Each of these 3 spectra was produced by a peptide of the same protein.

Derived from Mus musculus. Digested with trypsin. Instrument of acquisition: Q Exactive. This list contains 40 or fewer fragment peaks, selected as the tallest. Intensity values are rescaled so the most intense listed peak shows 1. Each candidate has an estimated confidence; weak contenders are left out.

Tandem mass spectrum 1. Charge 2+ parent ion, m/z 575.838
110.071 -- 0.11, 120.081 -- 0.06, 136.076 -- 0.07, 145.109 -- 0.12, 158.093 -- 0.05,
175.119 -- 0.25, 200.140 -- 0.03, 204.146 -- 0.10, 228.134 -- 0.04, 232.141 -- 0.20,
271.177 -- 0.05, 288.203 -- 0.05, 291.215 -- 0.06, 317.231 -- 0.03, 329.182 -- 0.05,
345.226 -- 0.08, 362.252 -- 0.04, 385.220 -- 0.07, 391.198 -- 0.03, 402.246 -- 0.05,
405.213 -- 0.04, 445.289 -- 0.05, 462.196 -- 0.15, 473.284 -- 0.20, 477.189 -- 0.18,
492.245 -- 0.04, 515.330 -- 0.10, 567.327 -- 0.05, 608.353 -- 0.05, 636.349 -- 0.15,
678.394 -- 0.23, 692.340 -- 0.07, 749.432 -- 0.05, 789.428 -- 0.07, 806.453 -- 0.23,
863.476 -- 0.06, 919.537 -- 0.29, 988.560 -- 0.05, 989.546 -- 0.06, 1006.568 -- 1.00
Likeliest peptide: [iTRAQ4plex]-SLQYLNLR
Estimated confidence: 99%
Could also be: -
Interpreted peaks: y(1) at 175.119, y(2) at 288.203, y(3) at 402.246, y(4) at 515.330, y(5) at 678.394, y(6) at 806.453, y(7) at 919.537, b(1) at 232.141, b(2) at 345.226, b(3) at 473.284, b(4) at 636.349, b(5) at 749.432, b(6) at 863.476, y(1)-NH3 at 158.093, y(2)-NH3 at 271.177, y(3)-NH3 at 385.220, y(6)-NH3 at 789.428, a(1) at 204.146, a(2) at 317.231, a(3) at 445.289, a(4) at 608.353, parent-NH3++ at 567.327, int(LN-CO) at 200.140, int(LN) at 228.134, int(YLN) at 391.198, int(LQY) at 405.213, immonium Y at 136.076, intact tag at 145.109

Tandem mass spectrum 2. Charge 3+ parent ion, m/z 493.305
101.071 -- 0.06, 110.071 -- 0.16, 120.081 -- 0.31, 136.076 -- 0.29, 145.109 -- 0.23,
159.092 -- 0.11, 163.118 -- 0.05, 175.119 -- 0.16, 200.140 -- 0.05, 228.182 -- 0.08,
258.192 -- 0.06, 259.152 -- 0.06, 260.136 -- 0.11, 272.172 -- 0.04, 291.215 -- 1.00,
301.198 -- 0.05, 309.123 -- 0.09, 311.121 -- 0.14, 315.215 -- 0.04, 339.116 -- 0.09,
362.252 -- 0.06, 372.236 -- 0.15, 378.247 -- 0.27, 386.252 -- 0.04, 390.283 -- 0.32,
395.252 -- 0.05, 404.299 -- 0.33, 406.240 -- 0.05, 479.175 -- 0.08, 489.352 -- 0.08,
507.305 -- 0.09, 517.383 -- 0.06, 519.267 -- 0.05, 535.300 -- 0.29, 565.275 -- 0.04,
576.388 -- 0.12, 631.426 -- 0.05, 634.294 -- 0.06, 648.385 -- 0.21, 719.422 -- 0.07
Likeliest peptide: [iTRAQ4plex]-NLYLAQNLLK[iTRAQ4plex]
Estimated confidence: 99%
Could also be: -
Interpreted peaks: y(1) at 291.215, y(2) at 404.299, y(3) at 517.383, y(4) at 631.426, b(1) at 259.152, b(2) at 372.236, b(3) at 535.300, b(4) at 648.385, b(5) at 719.422, a(3) at 507.305, immonium Q at 101.071, immonium Y at 136.076, intact tag at 145.109

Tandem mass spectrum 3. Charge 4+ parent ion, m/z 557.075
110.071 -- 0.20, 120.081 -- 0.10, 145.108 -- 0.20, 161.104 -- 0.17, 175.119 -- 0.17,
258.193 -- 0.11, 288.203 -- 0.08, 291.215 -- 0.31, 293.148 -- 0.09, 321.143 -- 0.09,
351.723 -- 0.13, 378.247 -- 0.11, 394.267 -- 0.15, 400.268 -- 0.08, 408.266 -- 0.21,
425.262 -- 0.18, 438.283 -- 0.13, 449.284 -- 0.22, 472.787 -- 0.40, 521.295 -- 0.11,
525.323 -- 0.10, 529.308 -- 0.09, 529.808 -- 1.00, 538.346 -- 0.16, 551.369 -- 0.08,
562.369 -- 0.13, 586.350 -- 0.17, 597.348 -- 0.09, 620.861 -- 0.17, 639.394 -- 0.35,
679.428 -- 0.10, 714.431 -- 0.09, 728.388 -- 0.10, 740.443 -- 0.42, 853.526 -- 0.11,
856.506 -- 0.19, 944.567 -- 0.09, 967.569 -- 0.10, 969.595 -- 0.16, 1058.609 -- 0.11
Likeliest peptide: [iTRAQ4plex]-K[iTRAQ4plex]VEGLENLSNLTTLHLR
Estimated confidence: 99%
Could also be: -
Interpreted peaks: y(1) at 175.119, y(2) at 288.203, y(3) at 425.262, y(4) at 538.346, y(5) at 639.394, y(6) at 740.443, y(7) at 853.526, y(8) at 967.569, b(4)++ at 351.723, b(5)++ at 408.266, b(6) at 944.567, b(6)++ at 472.787, b(7) at 1058.609, b(7)++ at 529.808, b(8)++ at 586.350, b(7)-NH3++ at 521.295, b(9)-H2O++ at 620.861, immonium H at 110.071, intact tag at 145.108

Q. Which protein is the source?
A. Leucine-rich repeat-containing protein 23 (Lrrc23, O35125).

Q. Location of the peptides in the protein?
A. NLYLAQNLLK (201-210), KVEGLENLSNLTTLHLR (211-227), SLQYLNLR (243-250).

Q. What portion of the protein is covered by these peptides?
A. Residue count: 35 covered of 340 total (10%).